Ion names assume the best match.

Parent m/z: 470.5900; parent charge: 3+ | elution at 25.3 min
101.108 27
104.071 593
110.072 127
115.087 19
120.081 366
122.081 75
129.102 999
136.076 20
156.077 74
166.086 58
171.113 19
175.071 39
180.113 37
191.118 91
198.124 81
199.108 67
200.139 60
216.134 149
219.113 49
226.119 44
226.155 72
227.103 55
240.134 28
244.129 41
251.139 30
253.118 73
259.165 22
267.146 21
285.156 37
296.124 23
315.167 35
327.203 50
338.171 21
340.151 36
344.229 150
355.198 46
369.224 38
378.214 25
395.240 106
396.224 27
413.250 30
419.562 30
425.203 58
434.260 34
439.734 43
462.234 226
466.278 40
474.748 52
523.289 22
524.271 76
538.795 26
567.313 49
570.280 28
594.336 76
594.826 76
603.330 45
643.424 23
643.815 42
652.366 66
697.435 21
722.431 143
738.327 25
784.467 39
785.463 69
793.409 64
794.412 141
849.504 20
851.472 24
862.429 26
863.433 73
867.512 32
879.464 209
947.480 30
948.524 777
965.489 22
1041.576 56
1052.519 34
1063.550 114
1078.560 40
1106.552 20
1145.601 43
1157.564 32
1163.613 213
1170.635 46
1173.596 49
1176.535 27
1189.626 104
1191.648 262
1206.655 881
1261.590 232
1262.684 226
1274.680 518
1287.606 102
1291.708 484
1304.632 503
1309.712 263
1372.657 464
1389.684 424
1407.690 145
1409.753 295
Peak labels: 466.278 y(3) +KRY; 594.336 y(4) +Q; 722.431 y(5) +K; 851.472 y(6) +E; 948.524 y(7) +P; 1063.550 y(8) +D; 1191.648 y(9) +K; 1262.684 y(10) +A; 219.113 b(2) +FA; 462.234 b(4) +KD; 191.118 a(2); 1409.753 p; 101.108 imm K; 120.081 imm F; 136.076 imm Y
Assignment: FAKDPEKQKRY
Est. probability: 0.99
Mods: none | Molecular formula: C64H100N18O18 | Share of listed intensity explained: 22% | Bond coverage: 8 of 10 | Protein's organism: Homo sapiens | Order taken from the database: K9-Y11

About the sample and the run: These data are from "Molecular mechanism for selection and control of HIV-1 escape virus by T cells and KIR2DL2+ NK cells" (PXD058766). The study covers Homo sapiens and Human immunodeficiency virus 1. Sample conditions: strain: CD4.221-C*12:02; material: B lymphoblastoid cells; treatment: HIV-1 NL4-3 PolV472A infection; genotype: virus Pol V472A mutant; time: 3 days post infection; extract: HLA class I peptides (W6/32 immunoprecipitation); fraction: even fraction pool. The experiment did not involve protease digestion of the sample. MS instrument: Q Exactive HF.